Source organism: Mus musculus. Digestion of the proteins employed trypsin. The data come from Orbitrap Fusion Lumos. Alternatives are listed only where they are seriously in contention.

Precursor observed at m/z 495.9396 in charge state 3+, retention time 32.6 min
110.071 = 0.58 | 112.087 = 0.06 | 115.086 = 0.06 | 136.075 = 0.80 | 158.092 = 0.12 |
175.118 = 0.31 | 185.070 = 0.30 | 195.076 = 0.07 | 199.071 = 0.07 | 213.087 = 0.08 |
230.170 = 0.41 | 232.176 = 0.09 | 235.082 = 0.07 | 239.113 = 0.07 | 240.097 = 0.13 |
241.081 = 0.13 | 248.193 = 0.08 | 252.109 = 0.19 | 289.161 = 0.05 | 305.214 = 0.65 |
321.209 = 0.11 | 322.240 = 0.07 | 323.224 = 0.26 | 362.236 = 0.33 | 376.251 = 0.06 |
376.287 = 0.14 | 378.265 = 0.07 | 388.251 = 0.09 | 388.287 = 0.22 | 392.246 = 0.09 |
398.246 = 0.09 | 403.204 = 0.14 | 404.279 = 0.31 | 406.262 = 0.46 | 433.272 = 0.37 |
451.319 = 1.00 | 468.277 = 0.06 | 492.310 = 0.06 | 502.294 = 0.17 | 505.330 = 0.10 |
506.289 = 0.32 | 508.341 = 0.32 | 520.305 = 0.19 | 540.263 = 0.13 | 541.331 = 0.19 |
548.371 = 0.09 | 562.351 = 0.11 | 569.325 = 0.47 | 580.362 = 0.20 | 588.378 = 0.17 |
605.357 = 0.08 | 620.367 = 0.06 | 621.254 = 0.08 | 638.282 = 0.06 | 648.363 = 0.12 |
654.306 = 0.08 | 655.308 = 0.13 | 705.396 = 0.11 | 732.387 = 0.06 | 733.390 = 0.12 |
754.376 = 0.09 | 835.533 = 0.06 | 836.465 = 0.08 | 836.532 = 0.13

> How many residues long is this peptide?
A total of 8 residues.

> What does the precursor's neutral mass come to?
It comes to 1484.797 Da, via (m/z − 1.00728) × 3.

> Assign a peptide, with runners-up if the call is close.
(tmtpro)-GASQEEEK(tmtpro) (confidence 98%)

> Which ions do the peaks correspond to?
intact tag at 305.214, b1 at 362.236, b2 at 433.272, y1 at 451.319, a3 at 492.310, b3-H2O at 502.294, b3 at 520.305, y2-H2O at 562.351, y2 at 580.362, a4 at 620.367, b4 at 648.363
Looks chimeric with: (tmtpro)-TYYVNHNNR/3 at m/z 495.59, with y1 at 175.118, y2 at 289.161, y3 at 403.204, y4 at 540.263, b2 at 569.325, y5 at 654.306, b3 at 732.387